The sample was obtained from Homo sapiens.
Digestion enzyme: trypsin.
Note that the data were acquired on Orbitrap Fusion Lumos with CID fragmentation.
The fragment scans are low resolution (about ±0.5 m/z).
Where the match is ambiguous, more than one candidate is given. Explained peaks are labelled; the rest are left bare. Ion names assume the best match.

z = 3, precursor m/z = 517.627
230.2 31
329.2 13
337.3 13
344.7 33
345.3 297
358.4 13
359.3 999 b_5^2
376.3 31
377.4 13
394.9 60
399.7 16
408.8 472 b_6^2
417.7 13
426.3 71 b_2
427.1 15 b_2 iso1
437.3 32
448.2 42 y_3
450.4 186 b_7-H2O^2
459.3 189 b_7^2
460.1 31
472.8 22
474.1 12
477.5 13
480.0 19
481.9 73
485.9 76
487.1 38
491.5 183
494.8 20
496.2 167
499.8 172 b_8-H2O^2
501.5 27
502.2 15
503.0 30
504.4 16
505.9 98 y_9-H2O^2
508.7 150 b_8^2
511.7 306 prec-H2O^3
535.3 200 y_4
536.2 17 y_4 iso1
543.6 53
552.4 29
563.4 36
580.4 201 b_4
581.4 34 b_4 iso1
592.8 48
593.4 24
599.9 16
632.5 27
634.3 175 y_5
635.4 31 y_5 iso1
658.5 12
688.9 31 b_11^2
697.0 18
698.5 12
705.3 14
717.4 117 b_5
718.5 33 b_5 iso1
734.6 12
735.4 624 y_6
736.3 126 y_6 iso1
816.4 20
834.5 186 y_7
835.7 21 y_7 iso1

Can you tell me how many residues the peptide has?
The peptide has 12 residues.

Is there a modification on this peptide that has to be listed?
Yes. What should be reported: a TMT 6/10/11-plex tag on the N-terminus and carbamidomethylation on C11.

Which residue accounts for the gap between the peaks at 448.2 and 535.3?
Gap 87.1: serine (S), residue mass 87.0.

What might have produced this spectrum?
[TMT6plex]-PVPGHVTVSIC[Carbamidomethyl]R
Confidence in the match: secure